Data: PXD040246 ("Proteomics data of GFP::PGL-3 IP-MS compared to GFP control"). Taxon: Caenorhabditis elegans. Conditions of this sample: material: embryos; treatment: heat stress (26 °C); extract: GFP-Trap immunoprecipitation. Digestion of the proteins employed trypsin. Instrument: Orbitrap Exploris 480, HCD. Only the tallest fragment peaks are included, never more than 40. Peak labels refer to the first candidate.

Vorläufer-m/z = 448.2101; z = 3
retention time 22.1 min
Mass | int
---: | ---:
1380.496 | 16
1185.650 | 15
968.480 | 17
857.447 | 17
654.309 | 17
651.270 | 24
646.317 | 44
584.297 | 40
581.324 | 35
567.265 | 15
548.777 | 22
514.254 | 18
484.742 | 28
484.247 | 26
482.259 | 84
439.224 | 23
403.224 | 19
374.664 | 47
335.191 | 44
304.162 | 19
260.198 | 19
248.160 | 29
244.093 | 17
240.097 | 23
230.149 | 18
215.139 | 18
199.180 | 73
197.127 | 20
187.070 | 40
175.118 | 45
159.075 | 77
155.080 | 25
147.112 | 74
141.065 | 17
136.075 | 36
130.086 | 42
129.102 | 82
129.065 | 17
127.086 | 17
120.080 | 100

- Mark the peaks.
  147.11 (y1 +K), 248.16 (y2 +T), 335.19 (y3 +S), 482.26 (y4 +F), 581.32 (y5 +V), 968.48 (y9), 484.74 (y9^2), 187.07 (b2 +DA), 129.10 (y1-H2O), 130.09 (y1-NH3), 230.15 (y2-H2O), 159.08 (a2), 244.09 (int(NE)), 120.08 (imm. F)

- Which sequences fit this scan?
  1) DASTSGNEVFSTK (very high)

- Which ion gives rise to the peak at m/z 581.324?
  Ion y5 is the peak at m/z 581.324: the last 5 residues (VFSTK), charge 1+.

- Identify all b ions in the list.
  b2.